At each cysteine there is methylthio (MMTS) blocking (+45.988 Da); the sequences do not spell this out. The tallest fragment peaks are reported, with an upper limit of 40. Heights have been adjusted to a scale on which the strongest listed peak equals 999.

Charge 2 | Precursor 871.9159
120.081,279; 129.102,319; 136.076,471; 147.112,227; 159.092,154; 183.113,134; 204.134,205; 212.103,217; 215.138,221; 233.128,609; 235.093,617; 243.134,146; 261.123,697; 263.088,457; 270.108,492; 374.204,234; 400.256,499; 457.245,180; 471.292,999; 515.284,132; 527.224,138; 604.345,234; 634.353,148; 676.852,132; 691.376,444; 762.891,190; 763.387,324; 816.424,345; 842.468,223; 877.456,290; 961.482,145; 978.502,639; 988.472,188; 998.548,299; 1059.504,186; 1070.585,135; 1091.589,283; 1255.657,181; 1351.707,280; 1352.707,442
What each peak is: 471.29 y(4) | 261.12 internal PY | 978.50 y(8) | 235.09 a(2) | 233.13 internal PY-CO | 136.08 Y immonium | 263.09 b(2) | 691.38 y(6) | 1352.71 y(11) iso1 | 129.10 y(1)-H2O | 877.46 y(7) | 1091.59 y(9) | 1351.71 y(11) | 374.20 internal PYI | 147.11 y(1) | 215.14 internal IT | 212.10 internal PN | 159.09 W immonium | 634.35 y(5) | 961.48 y(8)-NH3
Best hit: ICEPYITWGYPNLK - near certain, 99%
Chemical formula: C82H119N17O21S2; Calculated mass: 1741.8208 Da; Precursor error: -2.0 ppm; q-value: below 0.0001; Taxon: Diaphorina citri; Observed mass: 1741.817 Da; Stretches of unproven order: I1-C2, P4-Y5, P11-L13

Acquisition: Sample source (organism): Diaphorina citri. Protein cleavage by trypsin. These spectra were measured on Q Exactive.